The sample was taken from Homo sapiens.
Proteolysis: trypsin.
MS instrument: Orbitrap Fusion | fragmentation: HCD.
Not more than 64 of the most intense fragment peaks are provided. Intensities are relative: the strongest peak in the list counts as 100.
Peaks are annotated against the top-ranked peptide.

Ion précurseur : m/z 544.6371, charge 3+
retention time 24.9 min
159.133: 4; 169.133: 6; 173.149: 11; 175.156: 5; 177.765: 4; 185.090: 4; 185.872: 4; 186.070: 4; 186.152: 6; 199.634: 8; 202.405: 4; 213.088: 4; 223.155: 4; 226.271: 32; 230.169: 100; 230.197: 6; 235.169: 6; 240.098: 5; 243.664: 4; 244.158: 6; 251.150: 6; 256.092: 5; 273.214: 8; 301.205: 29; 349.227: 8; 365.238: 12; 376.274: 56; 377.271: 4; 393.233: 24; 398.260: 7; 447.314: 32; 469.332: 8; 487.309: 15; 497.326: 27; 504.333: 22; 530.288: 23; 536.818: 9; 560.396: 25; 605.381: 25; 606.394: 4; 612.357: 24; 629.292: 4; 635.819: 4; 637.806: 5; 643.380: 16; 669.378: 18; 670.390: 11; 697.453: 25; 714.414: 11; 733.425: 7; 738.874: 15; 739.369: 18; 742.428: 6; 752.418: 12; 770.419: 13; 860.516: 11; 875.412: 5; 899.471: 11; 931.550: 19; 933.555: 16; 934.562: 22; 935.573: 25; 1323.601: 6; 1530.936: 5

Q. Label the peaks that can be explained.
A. {"376.274": "y1 +K[+229.1629]", "504.333": "y2 +Q", "605.381": "y3 +T", "301.205": "b1 +[+229.1629]-A", "398.260": "b2 +P", "497.326": "b3 +V", "612.357": "b4 +N[+0.9840]", "669.378": "b5 +G", "770.419": "b6 +T", "899.471": "b7 +E", "487.309": "y2-17", "244.158": "y2-17(2+)", "752.418": "b6-18", "273.214": "a1", "469.332": "a3", "742.428": "a6", "230.169": "tag ion"}

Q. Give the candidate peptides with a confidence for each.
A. [+229.1629]-APVN[+0.9840]GTEQTQK[+229.1629] (near certain, 99%)

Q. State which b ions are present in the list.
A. b1, b2, b3, b4, b5, b6 and b7.

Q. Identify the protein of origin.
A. Tight junction protein 1 (TJP1, Q07157), residues 1508 to 1518.

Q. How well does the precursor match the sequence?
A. Expected m/z 544.6383; deviation -2.3 ppm.

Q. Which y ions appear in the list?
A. y1, y2 and y3.